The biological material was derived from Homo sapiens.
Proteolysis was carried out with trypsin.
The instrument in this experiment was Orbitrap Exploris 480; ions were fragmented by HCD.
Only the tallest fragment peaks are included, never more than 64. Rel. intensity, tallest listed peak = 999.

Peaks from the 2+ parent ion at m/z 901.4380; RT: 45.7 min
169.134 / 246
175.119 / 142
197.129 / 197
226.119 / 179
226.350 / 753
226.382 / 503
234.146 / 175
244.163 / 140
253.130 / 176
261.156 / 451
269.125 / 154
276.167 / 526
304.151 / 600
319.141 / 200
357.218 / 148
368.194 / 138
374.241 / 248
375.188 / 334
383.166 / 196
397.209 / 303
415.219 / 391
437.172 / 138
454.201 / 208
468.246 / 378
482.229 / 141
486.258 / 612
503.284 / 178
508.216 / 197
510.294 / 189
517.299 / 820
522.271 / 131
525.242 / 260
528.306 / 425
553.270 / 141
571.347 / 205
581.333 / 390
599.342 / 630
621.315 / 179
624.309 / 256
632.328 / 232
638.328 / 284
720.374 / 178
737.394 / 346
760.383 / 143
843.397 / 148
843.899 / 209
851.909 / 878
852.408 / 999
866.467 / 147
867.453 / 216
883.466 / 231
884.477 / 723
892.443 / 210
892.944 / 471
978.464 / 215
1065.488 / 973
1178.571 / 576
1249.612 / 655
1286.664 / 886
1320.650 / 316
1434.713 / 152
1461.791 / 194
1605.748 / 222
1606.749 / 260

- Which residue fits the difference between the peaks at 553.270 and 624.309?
  The distance between the peaks is 71.039, which fits the residue mass of alanine (A), 71.037.

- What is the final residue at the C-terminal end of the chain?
  Lysine, i.e. K.

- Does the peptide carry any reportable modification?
  Negative.

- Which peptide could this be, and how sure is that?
  * VPGNNAAISSMQEELNK (0.99)

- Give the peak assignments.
  261.156  y2
374.241  y3
503.284  y4
632.328  y5
760.383  y6
978.464  y8
1065.488  y9
1178.571  y10
1249.612  y11
1320.650  y12
1605.748  y15
851.909  y16++
197.129  b2
368.194  b4
553.270  b6
624.309  b7
737.394  b8
357.218  y3-NH3
486.258  y4-NH3
843.397  y16-NH3++
720.374  b8-NH3
169.134  a2
892.443  prec-H2O++
269.125  int. PGN
383.166  int. PGNN
525.242  int. PGNNAA
843.899  y16-NH3++ isotope
852.408  y16++ isotope
1606.749  y15 isotope

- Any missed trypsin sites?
  None.